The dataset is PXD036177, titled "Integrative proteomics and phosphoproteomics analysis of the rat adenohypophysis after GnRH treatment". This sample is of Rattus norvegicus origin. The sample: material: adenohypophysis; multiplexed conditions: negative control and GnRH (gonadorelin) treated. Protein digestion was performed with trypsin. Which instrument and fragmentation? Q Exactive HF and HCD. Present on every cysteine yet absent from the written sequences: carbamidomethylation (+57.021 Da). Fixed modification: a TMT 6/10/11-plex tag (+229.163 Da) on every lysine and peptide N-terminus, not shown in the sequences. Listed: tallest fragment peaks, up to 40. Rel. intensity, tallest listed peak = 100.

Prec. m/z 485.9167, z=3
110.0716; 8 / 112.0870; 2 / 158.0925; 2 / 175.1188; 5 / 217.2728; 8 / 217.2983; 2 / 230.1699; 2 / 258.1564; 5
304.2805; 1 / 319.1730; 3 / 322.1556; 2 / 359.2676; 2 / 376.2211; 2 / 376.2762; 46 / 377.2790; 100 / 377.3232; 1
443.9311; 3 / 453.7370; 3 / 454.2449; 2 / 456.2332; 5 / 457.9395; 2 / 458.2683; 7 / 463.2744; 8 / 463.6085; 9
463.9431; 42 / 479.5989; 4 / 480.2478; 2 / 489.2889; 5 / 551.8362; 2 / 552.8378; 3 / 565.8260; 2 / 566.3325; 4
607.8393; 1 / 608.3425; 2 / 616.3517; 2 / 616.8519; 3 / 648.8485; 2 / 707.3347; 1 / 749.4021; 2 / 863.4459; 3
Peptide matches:
  ASTPYNHHGSR [fairly confident]
Modified residues: only the fixed ones
Formula: C59[13C]4H95N20[15N]O19
Monoisotopic mass: 1454.7218 Da
Error: +4.5 ppm
Backbone bonds with an ion: 6 of 10
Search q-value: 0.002
Measured neutral mass: 1454.728 Da
Fragment matches:
y1 175.12
y3 319.17
y4 456.23
y6 707.33
b3 489.29
b5 749.40
b6 863.45
y1-NH3 158.09
H immonium 110.07
R-NH3 immonium 112.09
intact tag 230.17